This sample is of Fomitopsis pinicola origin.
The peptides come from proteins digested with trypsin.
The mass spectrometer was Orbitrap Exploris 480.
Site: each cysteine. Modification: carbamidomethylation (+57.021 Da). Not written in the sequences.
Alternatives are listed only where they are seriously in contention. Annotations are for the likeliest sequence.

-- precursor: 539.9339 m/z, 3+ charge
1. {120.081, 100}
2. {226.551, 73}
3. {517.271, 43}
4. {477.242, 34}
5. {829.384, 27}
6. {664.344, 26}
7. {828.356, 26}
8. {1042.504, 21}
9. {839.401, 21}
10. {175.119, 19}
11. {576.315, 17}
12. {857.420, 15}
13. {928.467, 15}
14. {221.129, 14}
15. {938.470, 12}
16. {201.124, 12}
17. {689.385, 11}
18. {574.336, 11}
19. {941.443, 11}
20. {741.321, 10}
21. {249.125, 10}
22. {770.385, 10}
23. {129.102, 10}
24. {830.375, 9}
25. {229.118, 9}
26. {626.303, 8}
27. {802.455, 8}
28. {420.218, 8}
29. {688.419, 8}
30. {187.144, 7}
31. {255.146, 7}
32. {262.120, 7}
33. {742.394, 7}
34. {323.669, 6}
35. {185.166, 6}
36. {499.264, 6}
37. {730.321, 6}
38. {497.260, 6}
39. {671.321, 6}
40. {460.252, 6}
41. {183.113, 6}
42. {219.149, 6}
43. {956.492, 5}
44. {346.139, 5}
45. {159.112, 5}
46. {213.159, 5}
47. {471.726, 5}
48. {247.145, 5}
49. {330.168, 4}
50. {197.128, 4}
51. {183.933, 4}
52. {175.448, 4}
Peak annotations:
175.12 y1 +R
497.26 y4 +QGH
626.30 y5 +E
741.32 y6 +D
828.36 y7 +S
941.44 y8 +L
1042.50 y9 +T
229.12 b2 +LD
330.17 b3 +T
477.24 b4 +F
201.12 a2
120.08 Imm-F
Proposed sequence: LDTFVTLSDEQGHR
Certainty: very strong
Precursor error: +0.3 ppm; Matched intensity: 36%